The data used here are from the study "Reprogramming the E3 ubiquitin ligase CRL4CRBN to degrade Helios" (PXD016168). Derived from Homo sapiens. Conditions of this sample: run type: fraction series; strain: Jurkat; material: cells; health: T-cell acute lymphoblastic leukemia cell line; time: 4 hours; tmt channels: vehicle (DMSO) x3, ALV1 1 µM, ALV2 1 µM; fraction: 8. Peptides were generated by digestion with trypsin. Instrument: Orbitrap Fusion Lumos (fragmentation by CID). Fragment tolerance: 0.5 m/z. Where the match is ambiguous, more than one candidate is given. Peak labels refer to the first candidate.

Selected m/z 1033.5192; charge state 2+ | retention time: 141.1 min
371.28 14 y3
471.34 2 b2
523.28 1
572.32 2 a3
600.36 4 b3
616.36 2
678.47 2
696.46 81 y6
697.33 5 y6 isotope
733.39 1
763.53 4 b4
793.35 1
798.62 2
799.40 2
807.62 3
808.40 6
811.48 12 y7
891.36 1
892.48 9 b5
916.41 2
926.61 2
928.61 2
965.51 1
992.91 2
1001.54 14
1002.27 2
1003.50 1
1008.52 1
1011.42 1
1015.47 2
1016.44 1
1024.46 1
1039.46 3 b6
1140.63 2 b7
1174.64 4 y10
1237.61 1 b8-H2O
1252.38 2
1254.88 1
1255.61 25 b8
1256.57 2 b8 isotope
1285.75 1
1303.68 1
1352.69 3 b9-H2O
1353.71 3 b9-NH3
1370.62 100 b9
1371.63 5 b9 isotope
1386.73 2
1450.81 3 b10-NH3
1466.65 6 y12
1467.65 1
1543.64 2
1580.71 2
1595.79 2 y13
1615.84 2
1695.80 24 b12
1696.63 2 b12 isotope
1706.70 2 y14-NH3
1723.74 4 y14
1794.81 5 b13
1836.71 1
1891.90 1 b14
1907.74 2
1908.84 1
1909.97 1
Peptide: (+229.16)-IQEYEFTDDPIDVPR
Estimated confidence: secure
Close rivals: none
PTMs: a TMT 6/10/11-plex tag on the N-terminus
Molecular formula: C90[13C]4H141N20[15N]O31
Monoisotopic mass: 2065.0207 Da
Precursor mass error: +1.5 ppm
Share of listed intensity explained: 82%
Bonds covered: 12 of 14
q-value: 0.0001
Observed mass: 2065.024 Da
Order taken from the database: P10-D12